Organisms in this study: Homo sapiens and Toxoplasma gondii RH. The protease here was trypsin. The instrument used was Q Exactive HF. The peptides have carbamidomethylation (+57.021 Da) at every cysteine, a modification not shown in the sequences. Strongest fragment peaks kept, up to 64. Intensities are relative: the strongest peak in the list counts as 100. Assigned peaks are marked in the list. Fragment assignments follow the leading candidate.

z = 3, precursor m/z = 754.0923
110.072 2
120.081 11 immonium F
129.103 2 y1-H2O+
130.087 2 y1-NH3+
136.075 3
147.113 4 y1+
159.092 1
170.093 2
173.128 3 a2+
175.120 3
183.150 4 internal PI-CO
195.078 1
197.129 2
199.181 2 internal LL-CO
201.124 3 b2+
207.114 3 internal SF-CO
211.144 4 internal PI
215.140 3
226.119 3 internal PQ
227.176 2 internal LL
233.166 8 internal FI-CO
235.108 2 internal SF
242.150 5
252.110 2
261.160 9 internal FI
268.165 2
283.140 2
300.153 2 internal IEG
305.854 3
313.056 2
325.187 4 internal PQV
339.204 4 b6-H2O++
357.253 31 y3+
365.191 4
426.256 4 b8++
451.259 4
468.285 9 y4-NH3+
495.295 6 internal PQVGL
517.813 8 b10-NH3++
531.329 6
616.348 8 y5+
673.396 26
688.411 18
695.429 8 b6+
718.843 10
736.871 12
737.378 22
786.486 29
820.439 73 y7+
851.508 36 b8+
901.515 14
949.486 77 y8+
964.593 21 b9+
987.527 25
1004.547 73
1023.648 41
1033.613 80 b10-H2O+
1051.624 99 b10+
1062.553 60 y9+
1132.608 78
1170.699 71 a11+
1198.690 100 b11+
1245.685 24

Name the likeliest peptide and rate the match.
SLLRPQVGLSFIEGFMQPIK
ID confidence: firm

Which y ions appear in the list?
y1, y3, y5, y7, y8 and y9.

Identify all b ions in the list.
b2, b6, b8, b9, b10 and b11.

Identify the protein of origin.
Microneme protein 21 (TGRH88_042550, A0A7J6K0L7, Toxoplasma gondii), residues 107 to 126.